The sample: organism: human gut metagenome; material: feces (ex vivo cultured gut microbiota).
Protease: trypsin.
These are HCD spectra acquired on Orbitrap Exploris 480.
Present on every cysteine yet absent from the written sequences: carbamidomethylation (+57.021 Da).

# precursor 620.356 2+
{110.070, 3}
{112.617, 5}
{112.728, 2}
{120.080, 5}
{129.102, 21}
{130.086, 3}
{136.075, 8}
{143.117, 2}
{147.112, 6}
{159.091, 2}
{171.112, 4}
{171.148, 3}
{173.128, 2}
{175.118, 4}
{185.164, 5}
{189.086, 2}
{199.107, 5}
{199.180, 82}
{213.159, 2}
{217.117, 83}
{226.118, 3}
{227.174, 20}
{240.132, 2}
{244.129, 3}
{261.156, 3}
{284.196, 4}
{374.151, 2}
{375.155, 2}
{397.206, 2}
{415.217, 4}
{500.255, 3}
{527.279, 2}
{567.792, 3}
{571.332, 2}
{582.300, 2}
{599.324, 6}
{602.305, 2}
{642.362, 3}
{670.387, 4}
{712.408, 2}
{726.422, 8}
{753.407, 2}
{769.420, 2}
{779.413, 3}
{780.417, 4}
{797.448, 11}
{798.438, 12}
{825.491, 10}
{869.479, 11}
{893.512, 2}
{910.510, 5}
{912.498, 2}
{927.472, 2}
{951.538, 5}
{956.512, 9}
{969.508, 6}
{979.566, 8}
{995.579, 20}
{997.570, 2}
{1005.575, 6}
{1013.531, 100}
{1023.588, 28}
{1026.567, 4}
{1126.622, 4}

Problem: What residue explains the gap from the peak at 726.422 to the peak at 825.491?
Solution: With a residue mass of 99.068, valine (V) matches the gap of 99.069.

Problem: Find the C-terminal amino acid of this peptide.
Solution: The residue is threonine (T).

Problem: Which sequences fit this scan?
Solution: LIGSAQRVPTPT - near certain, 99%

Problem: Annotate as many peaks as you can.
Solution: y2+ at 217.12, y4+ at 415.22, y6+ at 670.39, y7+ at 798.44, y8+ at 869.48, y9+ at 956.51, y10+ at 1013.53, y11+ at 1126.62, b2+ at 227.17, b3+ at 284.20, b7+ at 726.42, b8+ at 825.49, b10+ at 1023.59, y2-H2O+ at 199.11, y4-H2O+ at 397.21, b10-H2O+ at 1005.58, a2+ at 199.18, internal IG-CO at 143.12, internal IG at 171.11